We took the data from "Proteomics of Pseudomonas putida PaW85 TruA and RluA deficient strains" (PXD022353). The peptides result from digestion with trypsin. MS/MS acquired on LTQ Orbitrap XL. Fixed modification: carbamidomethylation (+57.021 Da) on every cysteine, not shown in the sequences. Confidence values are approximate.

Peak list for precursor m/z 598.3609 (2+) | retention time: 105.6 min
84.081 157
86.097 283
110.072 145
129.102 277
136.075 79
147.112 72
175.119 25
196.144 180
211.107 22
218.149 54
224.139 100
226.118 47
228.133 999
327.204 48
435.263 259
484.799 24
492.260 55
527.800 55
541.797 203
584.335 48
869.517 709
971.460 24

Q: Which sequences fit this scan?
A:
* LNVPVALRDAK (0.90)

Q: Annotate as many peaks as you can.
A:
m/z 228.13: b2
m/z 869.52: y8
m/z 86.10: imm. L/I
m/z 129.10: y1-18
m/z 435.26: y8^2+
m/z 84.08: imm. K-17
m/z 147.11: y1
m/z 218.15: y2
m/z 327.20: b3
m/z 484.80: y9^2+
m/z 211.11: b2-17

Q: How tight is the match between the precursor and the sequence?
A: We calculate m/z 598.3615, so the error is -1.0 ppm.

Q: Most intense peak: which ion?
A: The m/z 228.133 peak is b2, meaning the first 2 residues (LN), charge 1+.

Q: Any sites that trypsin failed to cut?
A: 1, located after R8.

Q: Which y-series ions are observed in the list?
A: y1, y2, y8 and y9.